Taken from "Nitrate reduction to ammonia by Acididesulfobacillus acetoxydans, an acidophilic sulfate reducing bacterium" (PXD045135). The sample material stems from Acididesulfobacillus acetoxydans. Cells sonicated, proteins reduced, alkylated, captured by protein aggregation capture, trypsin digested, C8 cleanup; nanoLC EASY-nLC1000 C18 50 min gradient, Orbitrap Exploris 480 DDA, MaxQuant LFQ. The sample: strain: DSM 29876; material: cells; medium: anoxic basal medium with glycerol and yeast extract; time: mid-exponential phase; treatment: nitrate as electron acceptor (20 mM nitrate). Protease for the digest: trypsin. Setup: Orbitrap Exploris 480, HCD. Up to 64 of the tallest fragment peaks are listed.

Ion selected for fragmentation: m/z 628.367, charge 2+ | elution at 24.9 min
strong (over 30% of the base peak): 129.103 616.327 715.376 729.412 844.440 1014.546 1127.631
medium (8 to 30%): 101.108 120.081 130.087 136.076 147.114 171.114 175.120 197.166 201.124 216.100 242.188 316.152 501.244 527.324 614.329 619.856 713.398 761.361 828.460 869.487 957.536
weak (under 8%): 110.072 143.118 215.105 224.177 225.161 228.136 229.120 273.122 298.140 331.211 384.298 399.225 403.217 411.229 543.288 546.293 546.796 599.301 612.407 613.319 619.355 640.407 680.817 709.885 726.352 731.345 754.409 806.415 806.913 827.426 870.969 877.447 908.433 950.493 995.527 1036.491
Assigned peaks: y1 (175.120); y5 (616.327); y6 (729.412); y7 (844.440); y9 (1014.546); y10 (1127.631); b2 (242.188); b5 (527.324); b6 (640.407); y5-NH3 (599.301); b2-H2O (224.177); b2-NH3 (225.161); a1 (101.108); p-H2O++ (619.355); p-NH3++ (619.856); internal LGLD (399.225)
Best match: KLGLDIPMNVR
Conf.: 99%
Other possibilities: -
Calculated mass: 1254.7118 Da
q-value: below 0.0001
Protein: DNA-directed RNA polymerase subunit beta (rpoB, A0A8S0VVU2)
Residues: 276-286
Species: Acididesulfobacillus acetoxydans
Observed mass: 1254.719 Da
Order not shown by the fragments: G3-L4, P7-V10
Looks chimeric with: NTGIGVGLPDVGR, 2+, precursor 627.85. Ions: b2 (216.100); b3 (273.122); y3 (331.211); y5 (543.288); y7 (713.398); y9 (869.487)